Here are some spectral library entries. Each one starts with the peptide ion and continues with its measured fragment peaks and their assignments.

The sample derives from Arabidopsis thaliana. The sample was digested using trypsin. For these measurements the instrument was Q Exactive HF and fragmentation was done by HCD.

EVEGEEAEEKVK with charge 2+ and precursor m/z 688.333
• 102.056 → 19 [a1],
• 128.128 → 3,
• 129.103 → 24 [y1-H2O],
• 130.086 → 5 [y1-NH3],
• 147.113 → 36 [y1],
• 183.113 → 42,
• 187.072 → 18 [internal EG],
• 201.123 → 100 [a2],
• 211.108 → 38 [b2-H2O],
• 229.119 → 43 [b2],
• 246.181 → 18 [y2],
• 278.008 → 6,
• 298.104 → 7 [internal EGE-H2O],
• 302.105 → 24,
• 316.115 → 18 [internal EGE],
• 340.150 → 8 [b3-H2O],
• 351.002 → 4,
• 358.164 → 7 [b3],
• 374.278 → 9 [y3],
• 392.003 → 22,
• 397.177 → 5 [b4-H2O],
• 445.153 → 7 [internal EGEE],
• 503.318 → 19 [y4],
• 509.755 → 15 [y9++],
• 526.213 → 4 [b5-H2O],
• 565.275 → 26 [y10-H2O++],
• 574.276 → 37 [y10++],
• 632.361 → 8 [y5],
• 670.323 → 5,
• 679.328 → 86 [p-H2O++],
• 703.398 → 34 [y6],
• 814.435 → 6 [y7-H2O],
• 832.443 → 39 [y7],
• 961.492 → 6 [y8],
• 1002.451 → 4,
• 1018.505 → 56 [y9],
• 1147.550 → 67 [y10],
• 1211.557 → 5 [b11-H2O]
Assignment confidence: firm, 99%